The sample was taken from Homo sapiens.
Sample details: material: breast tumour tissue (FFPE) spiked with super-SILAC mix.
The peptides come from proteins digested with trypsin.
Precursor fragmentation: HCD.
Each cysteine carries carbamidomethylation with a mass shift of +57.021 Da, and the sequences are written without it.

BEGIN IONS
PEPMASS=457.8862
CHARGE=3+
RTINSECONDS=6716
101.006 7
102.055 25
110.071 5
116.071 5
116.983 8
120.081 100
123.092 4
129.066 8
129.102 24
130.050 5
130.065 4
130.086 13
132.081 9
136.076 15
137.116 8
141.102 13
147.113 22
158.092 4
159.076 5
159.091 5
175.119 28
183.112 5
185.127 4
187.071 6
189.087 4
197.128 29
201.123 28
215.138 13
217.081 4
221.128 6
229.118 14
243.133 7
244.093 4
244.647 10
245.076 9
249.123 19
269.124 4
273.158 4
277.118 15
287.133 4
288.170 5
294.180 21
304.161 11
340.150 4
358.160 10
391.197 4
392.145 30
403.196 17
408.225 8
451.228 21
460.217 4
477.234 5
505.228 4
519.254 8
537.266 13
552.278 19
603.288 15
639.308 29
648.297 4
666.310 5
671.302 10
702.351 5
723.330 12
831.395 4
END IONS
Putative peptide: FEDLEVSTFER (firm, 99%)
Formula: C61H90N14O22
Cleavages seen: 8 of 10
Protein match: 3-ketodihydrosphingosine reductase (KDSR, Q06136)
Protein positions: 130-140
Organism: Homo sapiens
Order not shown by the fragments: F1-E2, E5-V6
Assignments:
Imm-F 120.081
b3 392.145
y5 639.308
y1 175.119
Imm-E 102.055
y3 451.228
a2 249.123
y4 552.278
b2 277.118
y2 304.161
int EDL 358.160
a4 477.234
int EDL-H2O 340.150
y2-NH3 287.133
y1-NH3 158.092
b4 505.228